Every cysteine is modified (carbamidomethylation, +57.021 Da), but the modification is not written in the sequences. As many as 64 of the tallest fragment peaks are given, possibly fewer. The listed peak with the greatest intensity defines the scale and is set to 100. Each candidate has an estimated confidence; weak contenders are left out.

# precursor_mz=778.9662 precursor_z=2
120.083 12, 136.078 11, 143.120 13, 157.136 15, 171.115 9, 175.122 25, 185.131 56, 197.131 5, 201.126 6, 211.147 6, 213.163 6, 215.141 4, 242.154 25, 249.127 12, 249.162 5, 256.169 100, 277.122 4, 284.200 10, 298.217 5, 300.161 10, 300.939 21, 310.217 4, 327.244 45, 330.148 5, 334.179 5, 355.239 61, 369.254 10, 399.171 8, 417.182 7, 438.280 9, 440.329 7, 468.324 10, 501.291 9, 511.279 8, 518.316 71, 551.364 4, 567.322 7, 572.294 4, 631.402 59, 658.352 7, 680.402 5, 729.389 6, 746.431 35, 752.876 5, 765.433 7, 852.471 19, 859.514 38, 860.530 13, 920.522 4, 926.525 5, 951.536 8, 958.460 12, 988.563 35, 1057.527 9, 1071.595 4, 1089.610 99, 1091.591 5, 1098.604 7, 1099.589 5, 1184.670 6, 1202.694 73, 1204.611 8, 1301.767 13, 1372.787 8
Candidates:
  IAAVLTELDIPFVR (confident)
Modified residues: none; Mass error: +13.1 ppm; Backbone bonds with an ion: 10 of 13; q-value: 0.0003; Neutral mass: 1555.918 Da
Assigned peaks:
120.083 imm F
143.120 AV-CO internal
157.136 a2
171.115 AV internal
175.122 y1
185.131 b2
197.131 LT-H2O internal
211.147 IP internal
213.163 VL internal
215.141 LT internal
242.154 AAV internal
256.169 b3
284.200 AVL internal
327.244 a4
355.239 b4
440.329 a5
468.324 b5
501.291 y4-NH3
518.316 y4
551.364 b6-H2O
631.402 y5
680.402 b7-H2O
746.431 y6
859.514 y7
926.525 b9
988.563 y8
1071.595 y9-H2O
1089.610 y9
1202.694 y10
1301.767 y11

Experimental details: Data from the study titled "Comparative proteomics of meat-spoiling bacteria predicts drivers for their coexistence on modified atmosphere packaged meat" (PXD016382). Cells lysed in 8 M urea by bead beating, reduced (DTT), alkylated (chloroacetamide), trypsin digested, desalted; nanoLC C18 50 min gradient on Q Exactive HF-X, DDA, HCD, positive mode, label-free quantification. The sample: material: bacterial cells; medium: meat simulation medium; time: exponential growth phase. Proteolysis was carried out with trypsin. Instrument and fragmentation method: Q Exactive HF-X, HCD.